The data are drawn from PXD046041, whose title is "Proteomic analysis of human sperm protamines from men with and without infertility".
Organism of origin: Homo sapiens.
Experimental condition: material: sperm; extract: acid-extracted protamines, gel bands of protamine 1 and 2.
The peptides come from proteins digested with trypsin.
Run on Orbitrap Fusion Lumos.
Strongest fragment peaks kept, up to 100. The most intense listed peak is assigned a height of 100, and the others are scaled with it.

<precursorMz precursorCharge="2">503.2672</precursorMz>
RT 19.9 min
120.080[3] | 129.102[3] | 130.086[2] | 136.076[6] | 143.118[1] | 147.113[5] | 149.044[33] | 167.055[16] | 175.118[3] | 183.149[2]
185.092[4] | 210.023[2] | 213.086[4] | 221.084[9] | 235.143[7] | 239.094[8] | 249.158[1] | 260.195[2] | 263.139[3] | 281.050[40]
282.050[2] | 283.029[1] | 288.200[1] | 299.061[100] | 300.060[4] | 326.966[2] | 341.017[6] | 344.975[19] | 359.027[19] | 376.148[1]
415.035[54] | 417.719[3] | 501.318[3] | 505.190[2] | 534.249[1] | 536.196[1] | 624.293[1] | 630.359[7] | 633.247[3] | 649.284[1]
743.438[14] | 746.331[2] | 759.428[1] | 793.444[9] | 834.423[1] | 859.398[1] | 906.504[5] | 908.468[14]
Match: PDYEQLLK, probability 90%
Theoretical neutral mass: 1004.5179 Da
Backbone bonds with an ion: 7 of 7
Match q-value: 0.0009
From protein: L-amino-acid oxidase (IL4I1, Q96RQ9)
Residues: 40-47
Protein's organism: Homo sapiens
Neutral mass: 1004.520 Da
Order not shown by the fragments: none
What each peak is: 147.113 is y(1); 260.195 is y(2); 793.444 is y(6); 908.468 is y(7); 213.086 is b(2); 376.148 is b(3); 505.190 is b(4); 633.247 is b(5); 746.331 is b(6); 129.102 is y(1)-H2O; 130.086 is y(1)-NH3; 185.092 is a(2); 136.076 is Imm-Y